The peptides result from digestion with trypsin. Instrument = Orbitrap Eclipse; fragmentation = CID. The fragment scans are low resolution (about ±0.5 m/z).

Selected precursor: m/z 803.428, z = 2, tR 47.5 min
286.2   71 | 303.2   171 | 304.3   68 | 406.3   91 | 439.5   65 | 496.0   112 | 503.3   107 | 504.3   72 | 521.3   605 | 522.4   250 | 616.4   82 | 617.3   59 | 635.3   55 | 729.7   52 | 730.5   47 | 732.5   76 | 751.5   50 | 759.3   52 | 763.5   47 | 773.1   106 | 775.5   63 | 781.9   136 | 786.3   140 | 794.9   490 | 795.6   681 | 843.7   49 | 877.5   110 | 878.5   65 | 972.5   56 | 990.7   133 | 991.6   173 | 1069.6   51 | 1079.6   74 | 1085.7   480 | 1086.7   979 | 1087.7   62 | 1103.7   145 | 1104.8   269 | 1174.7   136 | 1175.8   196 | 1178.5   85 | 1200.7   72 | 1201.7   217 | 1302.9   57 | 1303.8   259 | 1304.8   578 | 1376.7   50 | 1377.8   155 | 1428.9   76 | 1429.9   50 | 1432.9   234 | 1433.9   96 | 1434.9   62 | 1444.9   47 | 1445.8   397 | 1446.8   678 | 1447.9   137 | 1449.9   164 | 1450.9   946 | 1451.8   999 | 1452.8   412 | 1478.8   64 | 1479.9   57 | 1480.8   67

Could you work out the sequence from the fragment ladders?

Precursor: m/z 803.428; charge: 2+; neutral mass: 1604.841 Da.

Reading the y ions from the C-terminus, with water plus a proton (19.018) as the start:
y2 303.2: +284.2 = maybe F + H, or H + M(+15.99), or Q + R; order not shown
y 616.4: +313.2 = a stretch of undetermined residues
y 729.7: +113.3 = L/I
y 843.7: +114.0 = N
y 1085.7: +242.0 = maybe E + L/I, or N + Q; order not shown
y 1200.7: +115.0 = D
Last y -> MH+ (whole peptide): 405.1 = T with the terminal +304.21

Take a proton (1.007) as the start and read the b series from the N-terminus:
b1 406.3: +405.3 = T with the terminal +304.21
b2 521.3: +115.0 = D
b3 635.3: +114.0 = N
b4 763.5: +128.2 = Q
b5 877.5: +114.0 = N
b6 990.7: +113.2 = L/I
b7 1103.7: +113.0 = L/I
b8 1174.7: +71.0 = A
b9 1303.8: +129.1 = E
Beyond the last b ion, up to the whole peptide (MH+, less water): 284.0 = maybe F + H, or H + M(+15.99), or Q + R; order not shown

Putting the steps together: [TMTpro]-TDNQNLLAE[gap 284.2]. This is not a full sequence. Each L may be isoleucine.

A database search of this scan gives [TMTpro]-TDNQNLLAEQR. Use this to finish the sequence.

284.2 Da is QR, whose residues add up to 284.160.
Total: 1604.844 Da calculated, 1604.841 Da from the precursor.

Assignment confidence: 99%
Fragment annotation:
303.2 → y2
616.4 → y5
729.7 → y6
843.7 → y7
1085.7 → y9
1200.7 → y10
406.3 → b1
521.3 → b2
635.3 → b3
763.5 → b4
877.5 → b5
990.7 → b6
1103.7 → b7
1174.7 → b8
1303.8 → b9
286.2 → y2-NH3
972.5 → b6-H2O
1086.7 → b7-NH3
503.3 → y4 or b2-H2O
522.4 → b2 M+1
878.5 → b5 M+1
1087.7 → b7-NH3 M+1